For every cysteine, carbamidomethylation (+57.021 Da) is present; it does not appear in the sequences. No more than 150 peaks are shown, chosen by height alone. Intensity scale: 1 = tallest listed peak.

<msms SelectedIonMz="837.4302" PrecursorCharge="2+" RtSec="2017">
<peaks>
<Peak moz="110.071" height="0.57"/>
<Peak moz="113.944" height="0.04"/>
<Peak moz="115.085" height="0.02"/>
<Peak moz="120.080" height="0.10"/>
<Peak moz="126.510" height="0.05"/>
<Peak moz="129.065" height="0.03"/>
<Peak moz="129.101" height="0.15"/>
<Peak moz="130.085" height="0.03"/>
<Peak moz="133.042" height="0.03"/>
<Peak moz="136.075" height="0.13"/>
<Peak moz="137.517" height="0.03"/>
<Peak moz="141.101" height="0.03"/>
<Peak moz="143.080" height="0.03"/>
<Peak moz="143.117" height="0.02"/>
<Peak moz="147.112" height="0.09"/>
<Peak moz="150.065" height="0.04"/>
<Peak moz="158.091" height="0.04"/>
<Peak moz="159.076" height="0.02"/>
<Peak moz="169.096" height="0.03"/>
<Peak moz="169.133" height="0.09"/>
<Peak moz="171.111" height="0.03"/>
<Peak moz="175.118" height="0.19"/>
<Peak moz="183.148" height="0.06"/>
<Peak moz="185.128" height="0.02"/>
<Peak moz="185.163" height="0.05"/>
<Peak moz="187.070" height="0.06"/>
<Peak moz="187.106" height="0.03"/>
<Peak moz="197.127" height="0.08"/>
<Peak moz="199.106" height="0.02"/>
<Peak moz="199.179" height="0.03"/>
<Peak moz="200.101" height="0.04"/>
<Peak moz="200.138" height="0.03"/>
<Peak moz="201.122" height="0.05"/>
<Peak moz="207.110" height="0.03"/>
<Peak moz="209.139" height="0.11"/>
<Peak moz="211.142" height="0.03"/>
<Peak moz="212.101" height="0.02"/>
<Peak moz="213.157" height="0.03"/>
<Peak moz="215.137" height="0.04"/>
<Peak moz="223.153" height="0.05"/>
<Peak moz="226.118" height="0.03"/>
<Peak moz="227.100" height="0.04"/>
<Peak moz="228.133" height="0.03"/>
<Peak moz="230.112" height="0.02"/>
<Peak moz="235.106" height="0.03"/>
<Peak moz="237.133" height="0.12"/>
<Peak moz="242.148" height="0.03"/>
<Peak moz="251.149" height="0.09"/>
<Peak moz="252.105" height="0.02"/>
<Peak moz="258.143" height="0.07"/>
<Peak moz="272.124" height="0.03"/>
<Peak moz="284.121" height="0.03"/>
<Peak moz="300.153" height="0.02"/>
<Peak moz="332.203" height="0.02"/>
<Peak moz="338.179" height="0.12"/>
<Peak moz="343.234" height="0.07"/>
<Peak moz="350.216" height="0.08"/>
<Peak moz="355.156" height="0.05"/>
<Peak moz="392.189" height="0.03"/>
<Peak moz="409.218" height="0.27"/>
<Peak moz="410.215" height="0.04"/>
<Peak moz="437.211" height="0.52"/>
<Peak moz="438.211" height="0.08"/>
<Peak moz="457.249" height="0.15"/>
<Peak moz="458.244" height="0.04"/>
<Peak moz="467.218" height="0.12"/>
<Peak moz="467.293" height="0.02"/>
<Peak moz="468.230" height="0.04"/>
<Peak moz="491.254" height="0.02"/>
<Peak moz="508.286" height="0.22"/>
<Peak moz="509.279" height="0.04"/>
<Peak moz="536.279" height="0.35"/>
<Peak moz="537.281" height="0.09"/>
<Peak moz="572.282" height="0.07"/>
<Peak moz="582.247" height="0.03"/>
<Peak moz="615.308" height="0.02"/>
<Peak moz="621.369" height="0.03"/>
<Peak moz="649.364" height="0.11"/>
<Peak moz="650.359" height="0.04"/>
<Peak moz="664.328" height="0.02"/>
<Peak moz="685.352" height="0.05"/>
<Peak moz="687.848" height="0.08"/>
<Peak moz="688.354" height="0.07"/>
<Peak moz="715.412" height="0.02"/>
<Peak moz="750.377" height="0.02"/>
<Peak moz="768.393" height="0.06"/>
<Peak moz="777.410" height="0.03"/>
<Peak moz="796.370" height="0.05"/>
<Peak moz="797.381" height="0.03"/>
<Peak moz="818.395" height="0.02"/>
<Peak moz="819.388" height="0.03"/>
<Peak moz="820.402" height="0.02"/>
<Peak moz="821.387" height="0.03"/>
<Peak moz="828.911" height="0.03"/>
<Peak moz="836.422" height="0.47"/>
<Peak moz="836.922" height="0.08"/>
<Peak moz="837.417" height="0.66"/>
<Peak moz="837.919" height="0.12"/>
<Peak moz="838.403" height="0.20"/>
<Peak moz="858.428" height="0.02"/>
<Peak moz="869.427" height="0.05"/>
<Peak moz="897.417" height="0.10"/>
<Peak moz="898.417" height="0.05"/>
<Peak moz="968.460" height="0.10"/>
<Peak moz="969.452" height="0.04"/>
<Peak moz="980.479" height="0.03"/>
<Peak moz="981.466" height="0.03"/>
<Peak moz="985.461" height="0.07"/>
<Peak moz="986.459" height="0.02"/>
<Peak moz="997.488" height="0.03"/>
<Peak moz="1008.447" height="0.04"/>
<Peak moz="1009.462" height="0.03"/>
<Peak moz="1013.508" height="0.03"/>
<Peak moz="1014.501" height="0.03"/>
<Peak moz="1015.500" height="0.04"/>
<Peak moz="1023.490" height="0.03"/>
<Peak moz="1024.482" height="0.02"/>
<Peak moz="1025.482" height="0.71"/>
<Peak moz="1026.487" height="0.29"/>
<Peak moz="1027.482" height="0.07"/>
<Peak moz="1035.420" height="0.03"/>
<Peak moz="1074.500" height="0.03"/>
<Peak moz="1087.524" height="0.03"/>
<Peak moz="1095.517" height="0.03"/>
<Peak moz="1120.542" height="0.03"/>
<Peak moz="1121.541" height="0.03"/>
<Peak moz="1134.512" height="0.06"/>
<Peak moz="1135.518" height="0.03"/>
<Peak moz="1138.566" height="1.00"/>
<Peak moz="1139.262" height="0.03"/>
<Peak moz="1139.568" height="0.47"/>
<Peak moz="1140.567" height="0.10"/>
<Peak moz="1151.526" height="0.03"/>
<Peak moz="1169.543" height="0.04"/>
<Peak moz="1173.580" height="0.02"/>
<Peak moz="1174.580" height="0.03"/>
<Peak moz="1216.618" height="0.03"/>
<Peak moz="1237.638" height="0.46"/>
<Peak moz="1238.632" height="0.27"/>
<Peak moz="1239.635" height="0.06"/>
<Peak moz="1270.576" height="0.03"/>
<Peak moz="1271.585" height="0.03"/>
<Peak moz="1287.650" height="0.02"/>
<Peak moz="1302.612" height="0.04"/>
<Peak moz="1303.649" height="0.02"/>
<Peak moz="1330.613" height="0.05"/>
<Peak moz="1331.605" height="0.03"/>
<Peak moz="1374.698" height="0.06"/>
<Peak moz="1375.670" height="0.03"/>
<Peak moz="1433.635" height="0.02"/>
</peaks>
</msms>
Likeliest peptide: GELHVIGATTLDEYR
ID confidence: confident, 99%
Mods: none | Chemical formula: C73H116N20O25 | Matched intensity: 67% | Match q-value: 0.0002 | Neutral mass: 1672.846 Da
Matched peaks: immonium H 110.07, int GA 129.07, immonium Y 136.08, int IG-CO 143.12, y1-NH3 158.09, a2 159.08, int IG 171.11, y1 175.12, int VI-CO 185.16, b2 187.07, int TL-H2O 197.13, int HV-CO 209.14, int GAT-H2O 212.10, int VI 213.16, int TL 215.14, int LH-CO 223.15, int GAT 230.11, int HV 237.13, int IGA 242.15, int LH 251.15, b3 300.15, y2 338.18, int LHV 350.22, a4 409.22, b4 437.21, b4 iso1 438.21, y3 467.22, a5 508.29, b5 536.28, b5 iso1 537.28, y4 582.25, a6 621.37, b6 649.36, y12 2+ 687.85, y12 2+ iso1 688.35, y6 796.37, y6 iso1 797.38, parent-NH3 2+ 828.91, parent 2+ 837.42, parent 2+ iso1 837.92, y7 897.42, y7 iso1 898.42, y8 968.46, y9-NH3 1008.45, y9 1025.48, y9 iso1 1026.49, y9 iso2 1027.48, y10 1138.57, y10 iso1 1139.57, y10 iso2 1140.57, y11 1237.64, y11 iso1 1238.63, y11 iso2 1239.64, y12 1374.70

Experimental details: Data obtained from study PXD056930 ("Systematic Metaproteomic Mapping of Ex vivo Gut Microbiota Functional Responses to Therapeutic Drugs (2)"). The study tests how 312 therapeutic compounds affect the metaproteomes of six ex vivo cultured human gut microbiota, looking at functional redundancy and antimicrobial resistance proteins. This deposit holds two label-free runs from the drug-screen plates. Sample conditions: organism: human gut metagenome; material: feces (ex vivo cultured gut microbiota). Digested with trypsin. The mass spectrometer used was Orbitrap Exploris 480, with HCD as the fragmentation method.